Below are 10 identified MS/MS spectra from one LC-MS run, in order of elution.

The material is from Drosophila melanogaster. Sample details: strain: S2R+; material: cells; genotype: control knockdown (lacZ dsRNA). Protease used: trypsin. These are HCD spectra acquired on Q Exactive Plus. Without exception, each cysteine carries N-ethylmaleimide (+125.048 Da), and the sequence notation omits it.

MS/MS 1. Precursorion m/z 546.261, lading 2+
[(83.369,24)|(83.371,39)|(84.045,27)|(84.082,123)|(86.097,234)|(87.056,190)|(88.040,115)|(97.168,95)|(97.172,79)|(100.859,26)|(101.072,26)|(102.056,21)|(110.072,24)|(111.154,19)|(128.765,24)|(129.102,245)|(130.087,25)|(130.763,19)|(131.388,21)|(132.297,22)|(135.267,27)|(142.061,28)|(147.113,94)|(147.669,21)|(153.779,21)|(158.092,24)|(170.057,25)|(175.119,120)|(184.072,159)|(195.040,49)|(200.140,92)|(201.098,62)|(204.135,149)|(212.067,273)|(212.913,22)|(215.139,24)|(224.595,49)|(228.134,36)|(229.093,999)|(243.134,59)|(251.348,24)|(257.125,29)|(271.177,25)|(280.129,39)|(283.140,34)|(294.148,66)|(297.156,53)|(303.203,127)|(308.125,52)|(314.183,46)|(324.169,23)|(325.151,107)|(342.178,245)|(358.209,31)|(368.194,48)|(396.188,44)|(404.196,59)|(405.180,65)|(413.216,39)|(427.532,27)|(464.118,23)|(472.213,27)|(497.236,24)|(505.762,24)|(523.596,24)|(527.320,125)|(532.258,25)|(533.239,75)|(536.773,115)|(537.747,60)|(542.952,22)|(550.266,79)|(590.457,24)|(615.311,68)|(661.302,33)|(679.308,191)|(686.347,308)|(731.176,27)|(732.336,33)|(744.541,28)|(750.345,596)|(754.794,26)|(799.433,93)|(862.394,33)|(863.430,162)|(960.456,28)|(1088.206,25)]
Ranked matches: {"NNIAEQQM[Oxidation]K": "99%"}
Labelled peaks:
y1 147.113
y2 294.148
y4 550.266
y5 679.308
y6 750.345
y7 863.430
b2 229.093
b3 342.178
b4 413.216
y1-H2O 129.102
y1-NH3 130.087
y3-CH4SO 358.209
y3-H2O 404.196
y3-NH3 405.180
y4-H2O 532.258
y4-NH3 533.239
y5-CH4SO 615.311
y5-H2O 661.302
y6-CH4SO 686.347
y6-H2O 732.336
y7-CH4SO 799.433
b2-NH3 212.067
b3-H2O 324.169
b3-NH3 325.151
b4-NH3 396.188
a1 87.056
a2 201.098
a3 314.183
precursor-NH3 2+ 537.747
internal-NI-CO 200.140
internal-NI 228.134
internal-QQ 257.125
immonium E-H2O 84.045
immonium K-NH3 84.082
immonium L/I 86.097
immonium Q 101.072
immonium E 102.056

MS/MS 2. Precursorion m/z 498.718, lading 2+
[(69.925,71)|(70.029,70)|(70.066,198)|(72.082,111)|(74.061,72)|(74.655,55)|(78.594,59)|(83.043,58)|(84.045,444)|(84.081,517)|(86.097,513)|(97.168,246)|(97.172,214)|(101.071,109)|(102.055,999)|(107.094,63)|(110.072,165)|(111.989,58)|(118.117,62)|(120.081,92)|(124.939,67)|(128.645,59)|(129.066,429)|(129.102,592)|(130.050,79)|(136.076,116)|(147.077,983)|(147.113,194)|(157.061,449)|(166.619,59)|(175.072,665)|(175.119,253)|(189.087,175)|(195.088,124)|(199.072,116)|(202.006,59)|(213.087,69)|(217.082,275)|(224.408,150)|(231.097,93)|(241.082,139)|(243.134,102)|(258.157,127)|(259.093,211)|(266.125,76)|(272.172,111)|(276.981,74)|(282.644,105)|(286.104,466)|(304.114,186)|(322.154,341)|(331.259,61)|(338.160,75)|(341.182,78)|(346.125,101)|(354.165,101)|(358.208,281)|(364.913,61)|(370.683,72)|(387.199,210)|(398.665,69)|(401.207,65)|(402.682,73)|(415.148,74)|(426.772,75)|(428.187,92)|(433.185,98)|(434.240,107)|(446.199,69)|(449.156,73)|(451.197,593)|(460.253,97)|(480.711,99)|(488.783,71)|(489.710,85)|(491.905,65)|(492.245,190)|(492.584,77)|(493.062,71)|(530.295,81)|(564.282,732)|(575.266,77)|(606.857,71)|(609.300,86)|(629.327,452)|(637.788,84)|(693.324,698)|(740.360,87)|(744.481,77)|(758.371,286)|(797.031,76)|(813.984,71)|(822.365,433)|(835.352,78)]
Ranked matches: {"SSEELEM[Oxidation]R": "99%"}
Labelled peaks:
y1 175.119
y2 322.154
y3 451.197
y4 564.282
y4 2+ 282.644
y5 693.324
y6 822.365
b2 175.072
b3 304.114
y2-CH4SO 258.157
y3-CH4SO 387.199
y3-H2O 433.185
y5-CH4SO 629.327
y5-H2O 2+ 338.160
y6-CH4SO 758.371
y6-H2O 2+ 402.682
y7-H2O 2+ 446.199
b2-H2O 157.061
b3-H2O 286.104
b4-H2O 415.148
a2 147.077
precursor-H2O 2+ 489.710
internal-SEE 346.125
immonium E-H2O 84.045
immonium L/I 86.097
immonium E 102.055

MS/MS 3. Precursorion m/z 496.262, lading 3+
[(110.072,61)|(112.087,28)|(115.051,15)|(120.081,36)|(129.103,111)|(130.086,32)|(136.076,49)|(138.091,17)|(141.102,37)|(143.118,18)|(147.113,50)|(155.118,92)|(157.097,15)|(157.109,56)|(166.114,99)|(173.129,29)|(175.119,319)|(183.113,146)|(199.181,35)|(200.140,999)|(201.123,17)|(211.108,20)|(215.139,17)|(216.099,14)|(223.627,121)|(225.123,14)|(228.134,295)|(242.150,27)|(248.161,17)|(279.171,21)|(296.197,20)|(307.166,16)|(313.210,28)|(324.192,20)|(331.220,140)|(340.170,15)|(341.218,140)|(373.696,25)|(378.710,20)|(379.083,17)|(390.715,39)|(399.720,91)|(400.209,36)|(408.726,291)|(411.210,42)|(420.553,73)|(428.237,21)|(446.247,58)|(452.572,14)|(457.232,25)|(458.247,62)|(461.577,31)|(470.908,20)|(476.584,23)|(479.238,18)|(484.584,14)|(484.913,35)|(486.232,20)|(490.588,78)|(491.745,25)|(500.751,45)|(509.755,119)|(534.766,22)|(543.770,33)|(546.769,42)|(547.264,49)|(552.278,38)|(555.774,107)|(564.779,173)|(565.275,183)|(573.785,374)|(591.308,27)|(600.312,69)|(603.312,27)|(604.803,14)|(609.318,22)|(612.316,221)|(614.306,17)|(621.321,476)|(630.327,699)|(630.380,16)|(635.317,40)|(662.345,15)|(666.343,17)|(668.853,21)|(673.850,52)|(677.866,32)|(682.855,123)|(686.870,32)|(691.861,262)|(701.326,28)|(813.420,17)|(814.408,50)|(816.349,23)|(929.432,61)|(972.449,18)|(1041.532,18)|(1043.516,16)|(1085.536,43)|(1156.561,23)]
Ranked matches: {"NLLQSDVRDDRR": "99%"}
Labelled peaks:
y1 175.119
y2 331.220
y2 2+ 166.114
y3 446.247
y3 2+ 223.627
y6 2+ 408.726
y8 2+ 509.755
y9 2+ 573.785
y10 2+ 630.327
y10 3+ 420.553
y11 2+ 686.870
y11 3+ 458.247
b2 228.134
b3 341.218
b9 1041.532
b10 1156.561
y1-H2O 157.109
y2-H2O 313.210
y3-H2O 428.237
y6-H2O 2+ 399.720
y6-NH3 2+ 400.209
y7-H2O 2+ 457.232
y8-H2O 2+ 500.751
y9-H2O 2+ 564.779
y9-NH3 2+ 565.275
y10-H2O 2+ 621.321
y11-H2O 2+ 677.866
b2-NH3 211.108
b3-NH3 324.192
a2 200.140
precursor-NH3 3+ 490.588
internal-QS 216.099
internal-LQ 242.150
internal-DVRD 486.232
immonium R-NH3 112.087

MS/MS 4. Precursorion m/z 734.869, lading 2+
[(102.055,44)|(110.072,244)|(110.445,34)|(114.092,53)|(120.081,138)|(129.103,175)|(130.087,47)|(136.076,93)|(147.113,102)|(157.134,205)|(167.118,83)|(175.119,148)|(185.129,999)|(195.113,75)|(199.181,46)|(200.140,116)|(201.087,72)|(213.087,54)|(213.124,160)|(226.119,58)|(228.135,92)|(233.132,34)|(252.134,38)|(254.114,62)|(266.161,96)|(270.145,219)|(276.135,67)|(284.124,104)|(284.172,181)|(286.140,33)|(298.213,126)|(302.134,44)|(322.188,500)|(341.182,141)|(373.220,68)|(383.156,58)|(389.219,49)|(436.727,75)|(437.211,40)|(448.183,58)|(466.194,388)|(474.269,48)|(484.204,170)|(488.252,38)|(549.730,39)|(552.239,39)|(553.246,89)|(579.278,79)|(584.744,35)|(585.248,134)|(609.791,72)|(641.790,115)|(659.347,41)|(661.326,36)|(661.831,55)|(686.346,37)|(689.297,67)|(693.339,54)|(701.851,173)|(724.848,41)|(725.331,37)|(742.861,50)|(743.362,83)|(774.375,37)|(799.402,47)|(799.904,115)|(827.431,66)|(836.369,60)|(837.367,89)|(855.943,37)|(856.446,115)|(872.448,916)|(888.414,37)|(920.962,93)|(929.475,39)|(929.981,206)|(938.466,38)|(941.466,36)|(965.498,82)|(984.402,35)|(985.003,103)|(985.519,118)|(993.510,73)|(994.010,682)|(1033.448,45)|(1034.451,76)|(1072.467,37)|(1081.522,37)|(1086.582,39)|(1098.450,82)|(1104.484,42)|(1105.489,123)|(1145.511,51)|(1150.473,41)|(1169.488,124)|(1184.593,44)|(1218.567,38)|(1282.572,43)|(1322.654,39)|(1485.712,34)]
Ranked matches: {"[Gln->pyro-Glu]-QAAETLPTAEAVER": "90%"}
Labelled peaks:
y1 175.119
y4 474.269
y8 872.448
y8 2+ 436.727
y10 1086.582
b3 254.114
b4 383.156
b5 484.204
b5-H2O 466.194
b6-H2O 579.278
a3 226.119
immonium E 102.055
Likely interfering peptide: ALIANM[Oxidation]FHDDFR/2 at m/z 733.35, with b2 185.129, b3 298.213, y2 322.188, y3 437.211, y4 552.239, y5 689.297, y6 836.369

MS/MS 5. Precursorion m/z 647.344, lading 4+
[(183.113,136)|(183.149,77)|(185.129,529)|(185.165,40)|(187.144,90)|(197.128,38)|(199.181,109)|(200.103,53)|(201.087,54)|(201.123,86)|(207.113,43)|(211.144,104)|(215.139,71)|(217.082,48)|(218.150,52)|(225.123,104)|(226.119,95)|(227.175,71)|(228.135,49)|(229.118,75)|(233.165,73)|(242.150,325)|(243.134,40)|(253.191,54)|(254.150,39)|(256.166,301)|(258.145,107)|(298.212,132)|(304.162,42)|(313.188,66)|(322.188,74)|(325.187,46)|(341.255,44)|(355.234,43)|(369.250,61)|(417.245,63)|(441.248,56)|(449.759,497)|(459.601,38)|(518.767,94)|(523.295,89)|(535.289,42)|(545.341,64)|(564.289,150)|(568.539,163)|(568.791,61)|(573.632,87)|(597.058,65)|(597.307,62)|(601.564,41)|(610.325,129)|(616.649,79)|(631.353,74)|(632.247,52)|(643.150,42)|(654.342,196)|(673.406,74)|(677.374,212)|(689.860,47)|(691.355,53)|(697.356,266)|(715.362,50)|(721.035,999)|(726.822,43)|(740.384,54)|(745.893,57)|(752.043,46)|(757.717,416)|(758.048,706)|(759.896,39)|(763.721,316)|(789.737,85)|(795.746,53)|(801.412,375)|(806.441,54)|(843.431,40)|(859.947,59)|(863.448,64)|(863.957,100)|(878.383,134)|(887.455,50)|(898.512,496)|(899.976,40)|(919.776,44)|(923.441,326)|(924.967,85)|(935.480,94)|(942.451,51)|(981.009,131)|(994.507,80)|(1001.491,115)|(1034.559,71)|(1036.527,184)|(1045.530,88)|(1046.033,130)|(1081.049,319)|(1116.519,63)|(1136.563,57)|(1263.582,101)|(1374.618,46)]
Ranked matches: {"ALLQAEIEDRLDSSFPQQKLER": "99%"}
Labelled peaks:
y2 304.162
y3 417.245
y4 545.341
y5 673.406
y7 898.512
y7 2+ 449.759
y8 2+ 523.295
y10 2+ 610.325
y13 3+ 535.289
y14 2+ 859.947
y14 3+ 573.632
y15 3+ 616.649
y16 2+ 981.009
y16 3+ 654.342
y17 2+ 1045.530
y17 3+ 697.356
y18 2+ 1081.049
y18 3+ 721.035
y19 3+ 763.721
y20 3+ 801.412
b2 185.129
b3 298.212
y7-NH3 2+ 441.248
y17-H2O 2+ 1036.527
y19-NH3 2+ 1136.563
internal-LL-CO 199.181
internal-QA 200.103
internal-AE 201.087
internal-LD-CO 201.123
internal-EI-CO 215.139
internal-EI-H2O 225.123
internal-PQ 226.119
internal-LL 227.175
internal-LD 229.118
internal-LQ 242.150
internal-EI 243.134
internal-LQA 313.188
internal-LLQ 355.234
y17 2+ isotope 1046.033

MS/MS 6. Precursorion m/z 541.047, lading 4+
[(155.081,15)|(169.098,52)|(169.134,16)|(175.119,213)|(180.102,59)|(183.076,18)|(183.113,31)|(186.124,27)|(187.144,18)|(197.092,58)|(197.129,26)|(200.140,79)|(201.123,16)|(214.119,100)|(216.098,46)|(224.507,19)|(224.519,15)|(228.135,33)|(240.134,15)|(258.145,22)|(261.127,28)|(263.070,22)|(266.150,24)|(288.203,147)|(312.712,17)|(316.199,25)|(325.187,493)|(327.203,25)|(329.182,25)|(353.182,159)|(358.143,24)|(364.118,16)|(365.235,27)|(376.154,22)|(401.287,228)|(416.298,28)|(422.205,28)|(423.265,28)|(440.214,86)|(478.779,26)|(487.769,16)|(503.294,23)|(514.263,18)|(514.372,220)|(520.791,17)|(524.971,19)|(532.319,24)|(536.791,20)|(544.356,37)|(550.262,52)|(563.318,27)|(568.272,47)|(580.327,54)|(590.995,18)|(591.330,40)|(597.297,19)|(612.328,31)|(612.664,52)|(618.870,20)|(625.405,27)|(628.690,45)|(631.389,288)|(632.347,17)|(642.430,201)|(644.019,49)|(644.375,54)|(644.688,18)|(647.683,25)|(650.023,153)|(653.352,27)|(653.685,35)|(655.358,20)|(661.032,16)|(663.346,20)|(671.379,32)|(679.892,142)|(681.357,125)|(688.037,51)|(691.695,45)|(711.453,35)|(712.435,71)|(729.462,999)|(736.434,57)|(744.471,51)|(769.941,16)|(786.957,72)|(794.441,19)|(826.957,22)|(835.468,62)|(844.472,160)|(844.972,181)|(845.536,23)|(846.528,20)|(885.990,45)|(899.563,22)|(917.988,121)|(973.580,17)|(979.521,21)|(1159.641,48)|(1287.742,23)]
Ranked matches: {"VNLM[Oxidation]DTIAKGEQTISQLRK": "99%"}
Labelled peaks:
y3 416.298
y4 544.356
y5 631.389
y5 2+ 316.199
y6 744.471
y7 2+ 423.265
y8 973.580
y10 1159.641
y10 2+ 580.327
y11 1287.742
y11 2+ 644.375
y12 2+ 679.892
y13 2+ 736.434
y14 2+ 786.957
y14 3+ 524.971
y15 2+ 844.472
y15 3+ 563.318
y16 2+ 917.988
y16 3+ 612.328
y17 3+ 650.023
y17 4+ 487.769
y18 3+ 688.037
b2 214.119
b3 327.203
y3-NH3 2+ 200.140
y8-NH3 2+ 478.779
y12-NH3 2+ 671.379
y15-H2O 2+ 835.468
y16-CH4SO 2+ 885.990
b2-NH3 197.092
a2 186.124
precursor-NH3 4+ 536.791
internal-ISQ 329.182
internal-M[Oxidation]DT 364.118
internal-LM[Oxidation]D 376.154
y16 3+ isotope 612.664
y15 2+ isotope 844.972

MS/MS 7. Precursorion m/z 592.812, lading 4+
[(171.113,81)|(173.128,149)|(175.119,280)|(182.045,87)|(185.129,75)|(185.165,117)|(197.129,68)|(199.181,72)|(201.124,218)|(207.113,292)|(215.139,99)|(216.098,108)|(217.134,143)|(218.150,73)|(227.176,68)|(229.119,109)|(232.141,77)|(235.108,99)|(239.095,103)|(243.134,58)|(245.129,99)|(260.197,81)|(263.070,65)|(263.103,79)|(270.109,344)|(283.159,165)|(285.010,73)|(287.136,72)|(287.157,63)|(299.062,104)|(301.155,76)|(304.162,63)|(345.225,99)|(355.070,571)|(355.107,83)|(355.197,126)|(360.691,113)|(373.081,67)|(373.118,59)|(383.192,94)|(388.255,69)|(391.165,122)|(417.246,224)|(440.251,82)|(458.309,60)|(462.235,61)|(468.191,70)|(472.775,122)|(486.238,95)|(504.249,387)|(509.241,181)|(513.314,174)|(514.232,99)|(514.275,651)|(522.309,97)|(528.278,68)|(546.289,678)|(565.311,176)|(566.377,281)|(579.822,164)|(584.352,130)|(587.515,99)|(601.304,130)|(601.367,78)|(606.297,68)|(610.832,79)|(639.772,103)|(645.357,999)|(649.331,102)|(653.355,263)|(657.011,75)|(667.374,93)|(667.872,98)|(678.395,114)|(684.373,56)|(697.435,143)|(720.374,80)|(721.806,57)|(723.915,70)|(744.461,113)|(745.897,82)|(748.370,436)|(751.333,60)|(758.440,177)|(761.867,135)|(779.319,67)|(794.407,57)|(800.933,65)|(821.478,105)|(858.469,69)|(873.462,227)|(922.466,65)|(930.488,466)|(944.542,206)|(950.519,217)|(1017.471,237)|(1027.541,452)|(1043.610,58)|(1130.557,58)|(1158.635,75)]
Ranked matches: {"TNAIHNLNNAFDVAEDKLGLAK": "99%"}
Labelled peaks:
y2 218.150
y4 388.255
y7 744.461
y9 944.542
y9 2+ 472.775
y10 1043.610
y10 2+ 522.309
y11 1158.635
y11 2+ 579.822
y12 2+ 653.355
y14 2+ 745.897
y18 3+ 657.011
b2 216.098
b3 287.136
b14 2+ 748.370
y2-NH3 201.124
y15-NH3 2+ 794.407
b3-NH3 270.109
b4-NH3 383.192

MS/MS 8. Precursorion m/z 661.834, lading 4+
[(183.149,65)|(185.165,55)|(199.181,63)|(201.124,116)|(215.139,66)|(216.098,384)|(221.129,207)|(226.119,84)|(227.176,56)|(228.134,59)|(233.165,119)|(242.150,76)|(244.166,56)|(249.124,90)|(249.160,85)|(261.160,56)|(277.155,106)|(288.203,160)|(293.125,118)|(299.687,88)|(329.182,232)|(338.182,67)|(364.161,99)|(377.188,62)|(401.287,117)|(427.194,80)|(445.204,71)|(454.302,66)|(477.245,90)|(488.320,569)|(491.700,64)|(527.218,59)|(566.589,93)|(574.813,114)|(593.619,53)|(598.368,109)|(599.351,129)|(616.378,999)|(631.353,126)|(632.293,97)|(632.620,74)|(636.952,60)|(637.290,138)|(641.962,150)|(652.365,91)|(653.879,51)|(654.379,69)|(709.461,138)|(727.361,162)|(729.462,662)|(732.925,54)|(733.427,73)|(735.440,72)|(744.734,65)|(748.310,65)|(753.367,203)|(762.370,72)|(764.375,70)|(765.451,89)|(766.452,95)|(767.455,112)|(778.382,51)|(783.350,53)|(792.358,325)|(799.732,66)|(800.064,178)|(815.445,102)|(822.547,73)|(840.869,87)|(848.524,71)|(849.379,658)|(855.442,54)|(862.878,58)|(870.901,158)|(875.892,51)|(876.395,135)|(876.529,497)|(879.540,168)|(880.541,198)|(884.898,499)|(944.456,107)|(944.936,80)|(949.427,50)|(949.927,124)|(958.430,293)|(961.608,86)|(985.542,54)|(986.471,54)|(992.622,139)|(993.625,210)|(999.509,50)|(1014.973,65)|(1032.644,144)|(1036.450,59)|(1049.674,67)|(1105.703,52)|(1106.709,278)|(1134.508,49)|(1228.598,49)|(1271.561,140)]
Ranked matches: {"SKNDSESWSLHPTNNAFLQSILR": "99%"}
Labelled peaks:
y2 288.203
y3 401.287
y4 488.320
y5 616.378
y6 729.462
y7 876.529
b4 445.204
b7 748.310
b10 1134.508
b11 1271.561
b14 2+ 792.358
b15 2+ 849.379
b15 3+ 566.589
b16 2+ 884.898
b17 2+ 958.430
b18 2+ 1014.973
y5-H2O 598.368
y5-NH3 599.351
y5-H2O 2+ 299.687
b4-H2O 427.194
b14-H2O 2+ 783.350
b15-NH3 2+ 840.869
b16-H2O 2+ 875.892
b17-H2O 2+ 949.427
b17-NH3 2+ 949.927
internal-IL-CO 199.181
internal-SL 201.124
internal-TN 216.098
internal-IL 227.176
internal-FL-CO 233.165
internal-LQ 242.150
internal-FL 261.160
internal-LQS 329.182
internal-SLH 338.182

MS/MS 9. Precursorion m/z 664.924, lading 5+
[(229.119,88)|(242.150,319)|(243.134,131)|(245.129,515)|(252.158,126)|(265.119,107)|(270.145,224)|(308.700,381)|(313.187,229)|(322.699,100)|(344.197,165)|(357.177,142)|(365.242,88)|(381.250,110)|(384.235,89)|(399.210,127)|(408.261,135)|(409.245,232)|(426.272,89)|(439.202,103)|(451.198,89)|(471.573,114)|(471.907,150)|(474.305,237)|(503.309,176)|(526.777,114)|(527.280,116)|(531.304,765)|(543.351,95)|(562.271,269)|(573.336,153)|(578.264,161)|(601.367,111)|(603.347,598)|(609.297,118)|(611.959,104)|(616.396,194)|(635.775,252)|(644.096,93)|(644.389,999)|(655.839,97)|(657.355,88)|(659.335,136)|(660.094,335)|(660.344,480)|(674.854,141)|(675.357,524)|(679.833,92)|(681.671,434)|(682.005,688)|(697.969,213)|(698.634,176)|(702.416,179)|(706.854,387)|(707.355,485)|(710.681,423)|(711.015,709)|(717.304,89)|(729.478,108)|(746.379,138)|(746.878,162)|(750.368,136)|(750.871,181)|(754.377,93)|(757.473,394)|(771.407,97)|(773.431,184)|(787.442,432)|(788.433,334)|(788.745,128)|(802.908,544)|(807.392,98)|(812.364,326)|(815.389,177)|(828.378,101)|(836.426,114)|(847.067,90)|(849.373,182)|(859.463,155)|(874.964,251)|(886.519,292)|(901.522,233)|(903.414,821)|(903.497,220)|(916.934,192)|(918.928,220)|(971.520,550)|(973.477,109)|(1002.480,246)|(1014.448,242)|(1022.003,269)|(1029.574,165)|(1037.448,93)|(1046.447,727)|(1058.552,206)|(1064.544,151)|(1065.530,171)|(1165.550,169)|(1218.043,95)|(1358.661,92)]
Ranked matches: {"LRNFIIEPFVPHTDAEEM[Oxidation]YVCIYSHR": "90%"}
Labelled peaks:
y3 399.210
y4 562.271
y5 675.357
y6 903.414
y7 1002.480
y8 1165.550
y16 2+ 1046.447
y16 3+ 697.969
y19 2+ 1218.043
y19 3+ 812.364
b3 384.235
b4 531.304
b5 644.389
b5 2+ 322.699
b6 757.473
b7 886.519
y16-CH4SO 2+ 1014.448
y16-H2O 2+ 1037.448
a4 503.309
a5 616.396
a6 729.478
internal-PFV 344.197

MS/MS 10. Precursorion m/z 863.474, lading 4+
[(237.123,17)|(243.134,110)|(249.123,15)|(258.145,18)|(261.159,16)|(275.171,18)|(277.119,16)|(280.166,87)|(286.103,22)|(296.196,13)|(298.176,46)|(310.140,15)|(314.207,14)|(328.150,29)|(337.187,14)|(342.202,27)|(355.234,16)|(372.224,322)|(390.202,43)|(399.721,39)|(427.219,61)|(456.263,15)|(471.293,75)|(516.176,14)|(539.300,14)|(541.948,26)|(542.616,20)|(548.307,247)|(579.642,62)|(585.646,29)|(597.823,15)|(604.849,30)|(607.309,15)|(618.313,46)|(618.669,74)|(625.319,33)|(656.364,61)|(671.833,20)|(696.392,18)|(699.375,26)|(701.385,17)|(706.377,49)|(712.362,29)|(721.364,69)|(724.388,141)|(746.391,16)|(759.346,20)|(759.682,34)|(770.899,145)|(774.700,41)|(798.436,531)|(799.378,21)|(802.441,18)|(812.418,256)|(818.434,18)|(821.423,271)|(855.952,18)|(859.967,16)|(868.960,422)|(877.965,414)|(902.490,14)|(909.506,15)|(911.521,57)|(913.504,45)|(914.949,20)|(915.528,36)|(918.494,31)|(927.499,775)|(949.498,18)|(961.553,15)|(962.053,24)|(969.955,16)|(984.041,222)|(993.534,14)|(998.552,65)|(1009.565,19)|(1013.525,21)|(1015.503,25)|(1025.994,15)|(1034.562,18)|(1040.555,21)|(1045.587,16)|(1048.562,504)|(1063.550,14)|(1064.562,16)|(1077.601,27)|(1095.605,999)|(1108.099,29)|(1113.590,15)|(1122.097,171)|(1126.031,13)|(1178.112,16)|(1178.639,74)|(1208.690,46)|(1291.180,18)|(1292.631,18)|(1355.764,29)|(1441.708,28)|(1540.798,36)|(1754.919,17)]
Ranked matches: {"FLAEHFRNPETVVTLVLEFLPSLPTEVPQK": "99%"}
Labelled peaks:
y2 275.171
y3 372.224
y4 471.293
y6 701.385
y7 798.436
y7 2+ 399.721
y8 911.521
y8 2+ 456.263
y9 998.552
y10 1095.605
y10 2+ 548.307
y11 1208.690
y11 2+ 604.849
y12 1355.764
y27 3+ 1040.555
b2 261.159
b8 1015.503
b11 2+ 671.833
b12 2+ 721.364
b13 1540.798
b13 2+ 770.899
b14 2+ 821.423
b15 1754.919
b15 2+ 877.965
b15 3+ 585.646
b16 2+ 927.499
b16 3+ 618.669
b17 2+ 984.041
b17 3+ 656.364
b18 2+ 1048.562
b18 3+ 699.375
b19 2+ 1122.097
b20 2+ 1178.639
y2-NH3 258.145
y10-H2O 1077.601
y10-H2O 2+ 539.300
b12-H2O 2+ 712.362
b14-H2O 2+ 812.418
b15-H2O 2+ 868.960
b16-H2O 2+ 918.494
b19-NH3 2+ 1113.590
internal-LE 243.134
internal-EF-CO 249.123
internal-EF 277.119
internal-LPS-H2O 280.166
internal-VTL-H2O 296.196
internal-LPS 298.176
internal-PET-H2O 310.140
internal-VTL 314.207
internal-PET 328.150
internal-VLE 342.202
internal-LEF 390.202
internal-PETV 427.219
internal-PSLPTE 625.319